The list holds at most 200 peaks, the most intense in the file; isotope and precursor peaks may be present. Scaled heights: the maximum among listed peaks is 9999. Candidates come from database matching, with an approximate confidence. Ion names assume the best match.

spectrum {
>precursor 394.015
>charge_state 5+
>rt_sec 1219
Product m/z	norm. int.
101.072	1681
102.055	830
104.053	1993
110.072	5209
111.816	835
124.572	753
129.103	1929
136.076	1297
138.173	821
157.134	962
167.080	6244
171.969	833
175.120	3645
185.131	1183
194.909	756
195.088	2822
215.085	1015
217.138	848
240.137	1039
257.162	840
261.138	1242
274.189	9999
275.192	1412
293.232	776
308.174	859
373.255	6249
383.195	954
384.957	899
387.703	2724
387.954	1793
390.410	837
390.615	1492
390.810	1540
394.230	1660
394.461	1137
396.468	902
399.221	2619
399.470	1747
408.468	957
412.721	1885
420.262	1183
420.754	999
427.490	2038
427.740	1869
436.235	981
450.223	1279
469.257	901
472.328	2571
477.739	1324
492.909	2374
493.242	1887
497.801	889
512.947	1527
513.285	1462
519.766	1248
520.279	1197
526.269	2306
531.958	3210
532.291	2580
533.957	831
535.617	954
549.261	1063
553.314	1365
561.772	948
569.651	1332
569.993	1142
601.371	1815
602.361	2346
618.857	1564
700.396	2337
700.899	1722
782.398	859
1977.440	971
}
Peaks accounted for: y1 = 175.120; y2 = 274.189; y3 = 373.255; y4 = 472.328; y5 = 601.371; y8^2 = 497.801; y10^2 = 618.857; y11^2 = 700.396; y12^3 = 512.947; y13^3 = 531.958; y14^3 = 569.651; y2-17 = 257.162; y7-18^2 = 420.262; y7-17^2 = 420.754; y9-18^2 = 553.314; b5-18 = 549.261; b8-18^2 = 477.739; a1 = 101.072; p-18^5 = 390.410; p-17^5 = 390.615; int(GH) = 195.088; int(LGH) = 308.174; Imm-E = 102.055; Imm-M = 104.053; Imm-H = 110.072; Imm-Y = 136.076; y2 M+1 = 275.192; y12^3 M+1 = 513.285; y13^3 M+1 = 532.291; y11^2 M+1 = 700.899
Candidates:
1) QMLGHYLEHQKEVVVR: 99%
Mods: none
Molecular formula: C87H140N26O24S
Cleavages seen: 11 of 15
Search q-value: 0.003
Observed mass: 1965.039 Da
Stretches of unproven order: Q1-M2, L7-E8, H9-K11

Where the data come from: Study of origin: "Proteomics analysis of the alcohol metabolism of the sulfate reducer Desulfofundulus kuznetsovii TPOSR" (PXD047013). In terms of species, the sample is from Desulfofundulus sp. TPOSR. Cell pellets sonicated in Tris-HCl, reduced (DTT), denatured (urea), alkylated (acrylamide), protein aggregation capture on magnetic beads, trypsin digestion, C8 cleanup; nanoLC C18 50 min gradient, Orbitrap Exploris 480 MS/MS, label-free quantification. The sample: strain: TPOSR (DSM 110707); genome: GCF_011393055.1; material: cells; treatment: lactate (20 mM) as electron donor; time: mid-exponential phase. Digestion enzyme: trypsin. Instrument used: Orbitrap Exploris 480. Fragmentation used: HCD.